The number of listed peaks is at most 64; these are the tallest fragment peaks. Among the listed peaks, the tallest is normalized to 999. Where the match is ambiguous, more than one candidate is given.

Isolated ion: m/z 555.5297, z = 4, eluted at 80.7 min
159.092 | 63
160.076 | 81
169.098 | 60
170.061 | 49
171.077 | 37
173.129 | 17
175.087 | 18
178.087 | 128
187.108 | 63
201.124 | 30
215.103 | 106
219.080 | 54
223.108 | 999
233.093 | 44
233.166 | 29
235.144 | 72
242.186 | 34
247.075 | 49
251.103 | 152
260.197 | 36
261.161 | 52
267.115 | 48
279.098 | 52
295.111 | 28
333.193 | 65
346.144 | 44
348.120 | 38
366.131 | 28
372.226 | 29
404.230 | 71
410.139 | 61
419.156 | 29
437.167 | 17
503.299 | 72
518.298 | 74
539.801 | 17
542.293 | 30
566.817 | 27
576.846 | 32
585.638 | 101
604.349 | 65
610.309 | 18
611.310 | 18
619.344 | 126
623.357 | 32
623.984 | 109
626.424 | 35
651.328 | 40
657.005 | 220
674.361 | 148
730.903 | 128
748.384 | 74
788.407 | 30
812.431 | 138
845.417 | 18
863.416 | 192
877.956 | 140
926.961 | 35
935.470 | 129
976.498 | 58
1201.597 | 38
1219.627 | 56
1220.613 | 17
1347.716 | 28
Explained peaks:
260.197  y2 +LK
518.298  y5 +GNS
619.344  y6 +T
748.384  y7 +E
863.416  y8 +D
976.498  y9 +L
1219.627  y11 +DK
610.309  y11++
1347.716  y12 +K
674.361  y12++
730.903  y13++ +L
812.431  y14++ +Y
877.956  y15++ +M
585.638  y15+++
935.470  y16++ +D
623.984  y16+++
657.005  y17+++ +V
251.103  b2 +SY
242.186  y2-H2O
1201.597  y11-H2O
926.961  y16-NH3++
233.093  b2-H2O
223.108  a2
173.129  SL-CO internal
187.108  VD-CO internal
201.124  SL internal
215.103  VD internal
219.080  DM-CO internal
247.075  DM internal
267.115  MY-CO internal
295.111  MY internal
346.144  VDM internal
372.226  KDK internal
410.139  DMY internal
Likeliest peptide: SYVDMYLKDKLDETGNSLK - 99%
PTMs: none | Elemental formula: C97H155N23O34S | Theoretical neutral mass: 2218.0828 Da | Mass error: +3.1 ppm | Explained intensity: 73% | Bond coverage: 13 of 18 | Neutral mass: 2218.090 Da | Order not shown by the fragments: S1-Y2, D9-K10, G15-S17, L18-K19

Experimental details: Taxonomy: Homo sapiens. Conditions of this sample: treatment: SP1 motif DNA; method: label-free; reduction/alkylation: DTT and iodoacetamide. The digesting enzyme was trypsin. Method used for fragmentation: HCD.